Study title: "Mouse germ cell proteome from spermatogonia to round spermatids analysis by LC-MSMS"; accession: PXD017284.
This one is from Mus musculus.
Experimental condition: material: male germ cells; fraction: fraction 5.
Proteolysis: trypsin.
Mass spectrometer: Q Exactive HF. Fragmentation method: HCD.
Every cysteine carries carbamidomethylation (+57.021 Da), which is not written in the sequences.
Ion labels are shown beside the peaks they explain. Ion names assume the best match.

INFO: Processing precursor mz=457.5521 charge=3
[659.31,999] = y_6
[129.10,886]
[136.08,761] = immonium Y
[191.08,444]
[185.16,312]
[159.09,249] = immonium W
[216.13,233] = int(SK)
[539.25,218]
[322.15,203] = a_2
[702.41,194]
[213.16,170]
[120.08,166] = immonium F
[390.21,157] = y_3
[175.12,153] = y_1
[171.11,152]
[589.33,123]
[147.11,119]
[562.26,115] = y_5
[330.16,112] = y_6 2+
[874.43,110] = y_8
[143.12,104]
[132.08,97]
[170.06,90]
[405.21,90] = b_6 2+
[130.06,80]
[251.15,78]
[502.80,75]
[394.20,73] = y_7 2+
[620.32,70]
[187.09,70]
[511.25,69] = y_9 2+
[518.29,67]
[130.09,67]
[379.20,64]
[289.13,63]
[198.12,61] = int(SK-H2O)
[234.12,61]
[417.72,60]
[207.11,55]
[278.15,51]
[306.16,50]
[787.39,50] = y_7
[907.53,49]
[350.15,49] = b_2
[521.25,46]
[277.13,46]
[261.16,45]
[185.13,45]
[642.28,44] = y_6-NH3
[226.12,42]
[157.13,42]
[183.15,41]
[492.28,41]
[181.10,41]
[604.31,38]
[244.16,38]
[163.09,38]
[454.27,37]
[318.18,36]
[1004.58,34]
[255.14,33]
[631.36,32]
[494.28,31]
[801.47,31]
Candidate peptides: {"YWFSKPGDQSR": "99%"}
PTMs: none | Molecular formula: C63H87N17O18 | Precursor error: -5.1 ppm | Explained intensity: 45% | Protein: Lipase maturation factor 2 (Lmf2, Q8C3X8) | Measured neutral mass: 1369.634 Da